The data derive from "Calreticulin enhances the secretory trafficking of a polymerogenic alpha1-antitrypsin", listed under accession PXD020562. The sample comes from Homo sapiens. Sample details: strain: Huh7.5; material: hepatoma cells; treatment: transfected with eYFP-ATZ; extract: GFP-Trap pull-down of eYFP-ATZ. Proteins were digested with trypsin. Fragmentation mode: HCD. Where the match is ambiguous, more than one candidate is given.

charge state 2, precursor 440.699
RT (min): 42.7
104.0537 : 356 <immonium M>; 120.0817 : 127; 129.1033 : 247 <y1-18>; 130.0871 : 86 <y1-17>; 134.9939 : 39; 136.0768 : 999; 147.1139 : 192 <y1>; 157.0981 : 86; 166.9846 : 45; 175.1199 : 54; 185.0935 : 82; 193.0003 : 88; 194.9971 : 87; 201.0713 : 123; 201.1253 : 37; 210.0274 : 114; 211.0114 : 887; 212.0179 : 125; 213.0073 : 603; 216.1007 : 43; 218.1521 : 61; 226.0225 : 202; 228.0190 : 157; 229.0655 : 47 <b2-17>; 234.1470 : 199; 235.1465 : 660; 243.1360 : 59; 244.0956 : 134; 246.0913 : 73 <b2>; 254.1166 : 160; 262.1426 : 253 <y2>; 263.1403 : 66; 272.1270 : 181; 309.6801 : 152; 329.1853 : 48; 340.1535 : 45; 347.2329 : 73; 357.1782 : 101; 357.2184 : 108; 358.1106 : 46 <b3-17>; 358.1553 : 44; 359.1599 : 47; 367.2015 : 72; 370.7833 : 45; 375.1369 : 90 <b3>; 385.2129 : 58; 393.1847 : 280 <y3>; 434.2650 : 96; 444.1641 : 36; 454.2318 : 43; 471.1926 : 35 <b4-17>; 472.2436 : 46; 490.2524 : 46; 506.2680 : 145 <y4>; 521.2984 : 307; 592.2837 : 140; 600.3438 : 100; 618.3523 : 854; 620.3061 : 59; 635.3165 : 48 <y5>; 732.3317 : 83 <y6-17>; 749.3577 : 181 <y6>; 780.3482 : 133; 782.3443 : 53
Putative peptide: MNEIMDK
Chance of being right: 99%
Chemical formula: C35H61N9O13S2 | Calculated monoisotopic mass: 879.3830 Da | Protein match: BRCA2 and CDKN1A-interacting protein (BCCIP, Q9P287) | Position in protein: 301-307 | Protein's organism: Homo sapiens | Precursor neutral mass: 879.383 Da